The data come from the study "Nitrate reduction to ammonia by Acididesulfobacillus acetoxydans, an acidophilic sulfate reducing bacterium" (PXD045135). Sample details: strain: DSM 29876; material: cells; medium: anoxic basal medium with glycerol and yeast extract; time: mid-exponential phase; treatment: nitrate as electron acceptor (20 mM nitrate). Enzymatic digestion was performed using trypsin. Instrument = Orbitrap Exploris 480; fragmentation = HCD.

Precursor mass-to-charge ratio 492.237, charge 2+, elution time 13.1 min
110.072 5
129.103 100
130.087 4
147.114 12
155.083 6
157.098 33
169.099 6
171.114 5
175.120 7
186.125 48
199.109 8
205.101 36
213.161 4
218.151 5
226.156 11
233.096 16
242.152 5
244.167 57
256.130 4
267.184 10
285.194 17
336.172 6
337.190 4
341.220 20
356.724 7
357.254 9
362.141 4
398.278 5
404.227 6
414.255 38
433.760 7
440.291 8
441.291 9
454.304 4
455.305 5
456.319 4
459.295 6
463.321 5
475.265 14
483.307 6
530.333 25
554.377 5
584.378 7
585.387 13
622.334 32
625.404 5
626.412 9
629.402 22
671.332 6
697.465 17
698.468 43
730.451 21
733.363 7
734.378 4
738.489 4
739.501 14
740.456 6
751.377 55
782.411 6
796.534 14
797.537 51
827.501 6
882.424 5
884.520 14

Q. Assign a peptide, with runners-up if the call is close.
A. TMEFATQR - 99%

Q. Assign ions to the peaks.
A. 175.120 y1 +R, 404.227 y3 +TQ, 475.265 y4 +A, 622.334 y5 +F, 751.377 y6 +E, 882.424 y7 +M, 233.096 b2 +TM, 362.141 b3 +E, 733.363 y6-H2O, 205.101 a2
Further peaks fit a co-eluting peptide: GKVLQVLPK, charge 2, m/z 491.33; its peaks: 147.114 y1, 186.125 b2, 244.167 y2, 285.194 b3, 357.254 y3, 398.278 b4, 456.319 y4, 584.378 y5, 625.404 b6, 697.465 y6, 738.489 b7, 796.534 y7